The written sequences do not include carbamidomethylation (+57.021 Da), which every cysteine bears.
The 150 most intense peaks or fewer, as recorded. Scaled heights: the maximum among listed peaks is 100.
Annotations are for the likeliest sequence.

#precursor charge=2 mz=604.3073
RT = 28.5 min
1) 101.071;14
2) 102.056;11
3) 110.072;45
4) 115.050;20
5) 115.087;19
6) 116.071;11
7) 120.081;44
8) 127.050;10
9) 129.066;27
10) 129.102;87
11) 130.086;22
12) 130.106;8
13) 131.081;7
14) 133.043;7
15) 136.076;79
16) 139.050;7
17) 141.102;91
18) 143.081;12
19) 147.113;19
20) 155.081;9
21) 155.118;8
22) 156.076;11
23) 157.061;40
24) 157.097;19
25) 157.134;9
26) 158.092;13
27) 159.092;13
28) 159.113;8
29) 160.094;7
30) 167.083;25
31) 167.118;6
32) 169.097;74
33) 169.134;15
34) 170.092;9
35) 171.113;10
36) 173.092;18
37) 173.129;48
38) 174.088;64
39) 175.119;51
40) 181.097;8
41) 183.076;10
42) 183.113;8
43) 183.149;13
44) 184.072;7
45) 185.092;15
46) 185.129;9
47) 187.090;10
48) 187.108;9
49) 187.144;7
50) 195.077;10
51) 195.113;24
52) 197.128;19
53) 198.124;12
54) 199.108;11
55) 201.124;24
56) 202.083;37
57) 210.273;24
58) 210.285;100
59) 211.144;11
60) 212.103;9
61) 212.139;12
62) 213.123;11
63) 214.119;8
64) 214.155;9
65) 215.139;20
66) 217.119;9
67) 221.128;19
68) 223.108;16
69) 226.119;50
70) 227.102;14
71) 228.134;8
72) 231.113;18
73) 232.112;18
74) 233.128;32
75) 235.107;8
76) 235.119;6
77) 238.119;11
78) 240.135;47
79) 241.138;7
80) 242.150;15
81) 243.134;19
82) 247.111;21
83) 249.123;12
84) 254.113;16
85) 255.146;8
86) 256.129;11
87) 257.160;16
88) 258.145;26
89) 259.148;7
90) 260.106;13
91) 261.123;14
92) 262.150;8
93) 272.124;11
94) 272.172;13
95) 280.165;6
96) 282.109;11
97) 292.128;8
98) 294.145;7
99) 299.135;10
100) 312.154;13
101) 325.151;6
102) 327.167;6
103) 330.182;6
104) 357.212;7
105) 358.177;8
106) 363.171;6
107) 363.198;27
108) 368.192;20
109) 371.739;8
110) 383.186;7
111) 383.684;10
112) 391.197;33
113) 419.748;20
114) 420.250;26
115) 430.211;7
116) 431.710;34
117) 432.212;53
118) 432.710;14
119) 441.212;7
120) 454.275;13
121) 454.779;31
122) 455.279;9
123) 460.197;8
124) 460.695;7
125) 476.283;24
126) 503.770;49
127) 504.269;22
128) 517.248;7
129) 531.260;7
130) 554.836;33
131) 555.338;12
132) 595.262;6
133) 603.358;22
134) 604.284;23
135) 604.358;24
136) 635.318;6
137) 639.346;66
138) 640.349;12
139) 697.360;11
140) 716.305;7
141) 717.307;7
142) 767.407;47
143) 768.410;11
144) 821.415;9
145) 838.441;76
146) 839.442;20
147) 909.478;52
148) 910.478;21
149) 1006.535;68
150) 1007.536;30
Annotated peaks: 175.12 y(1) | 262.15 y(2) | 363.20 y(3) | 476.28 y(4) | 639.35 y(5) | 767.41 y(6) | 838.44 y(7) | 909.48 y(8) | 1006.54 y(9) | 503.77 y(9)++ | 202.08 b(2) | 299.14 b(3) | 441.21 b(5) | 158.09 y(1)-NH3 | 821.42 y(7)-NH3 | 184.07 b(2)-H2O | 282.11 b(3)-NH3 | 174.09 a(2) | 238.12 int. SPA-H2O | 240.14 int. PAA | 256.13 int. SPA | 327.17 int. SPAA | 368.19 int. PAAQ | 531.26 int. PAAQY | 101.07 imm. Q | 136.08 imm. Y | 241.14 int. PAA 13C | 504.27 y(9)++ 13C | 640.35 y(5) 13C | 768.41 y(6) 13C | 839.44 y(7) 13C | 910.48 y(8) 13C | 1007.54 y(9) 13C
Peptide: NSPAAQYLTSR
Confidence: 99%
Molecular formula: C51H82N16O18

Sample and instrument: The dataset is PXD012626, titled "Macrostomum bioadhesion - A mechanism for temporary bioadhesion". Origin (species): Macrostomum lignano. Experimental condition: strain: DV1. The peptides come from proteins digested with trypsin. Recorded with HCD fragmentation (instrument: Q Exactive).